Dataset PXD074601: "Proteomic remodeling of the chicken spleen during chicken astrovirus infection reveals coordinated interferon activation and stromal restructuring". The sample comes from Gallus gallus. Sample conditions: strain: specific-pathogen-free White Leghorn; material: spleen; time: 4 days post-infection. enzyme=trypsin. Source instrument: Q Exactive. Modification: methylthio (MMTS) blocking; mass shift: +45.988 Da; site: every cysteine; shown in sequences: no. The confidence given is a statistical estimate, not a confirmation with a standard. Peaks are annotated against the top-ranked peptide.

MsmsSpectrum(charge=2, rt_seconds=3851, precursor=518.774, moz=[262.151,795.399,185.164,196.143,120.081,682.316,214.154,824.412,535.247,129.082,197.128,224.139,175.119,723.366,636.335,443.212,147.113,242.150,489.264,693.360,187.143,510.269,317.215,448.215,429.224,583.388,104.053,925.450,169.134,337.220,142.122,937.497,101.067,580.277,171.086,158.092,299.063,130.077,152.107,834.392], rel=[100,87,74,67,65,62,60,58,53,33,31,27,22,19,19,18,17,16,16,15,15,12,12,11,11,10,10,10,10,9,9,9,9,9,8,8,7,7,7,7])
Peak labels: 175.12 [y1]; 262.15 [y2]; 448.22 [y4]; 535.25 [y5]; 682.32 [y6]; 795.40 [y7]; 242.15 [b2]; 158.09 [y1-NH3]; 224.14 [b2-H2O]; 337.22 [b3-H2O]; 214.15 [a2]; 120.08 [immonium F]
Peptide: QILFSADSR - high, 99%
Modifications: none
Elemental formula: C45H73N13O15
Calculated mass: 1035.5349 Da
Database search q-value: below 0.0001
From protein: Fructose-bisphosphate aldolase (ALDOC, A0A8V1AIR0)
Precursor neutral mass: 1035.533 Da
Residues whose order the peaks leave open: Q1-I2, A6-D7
Probably mixed in: VLTSFGDAVK/2 at m/z 518.79, with 147.11 [y1]; 489.26 [y5]; 636.34 [y6]; 723.37 [y7]; 824.41 [y8]; 937.50 [y9]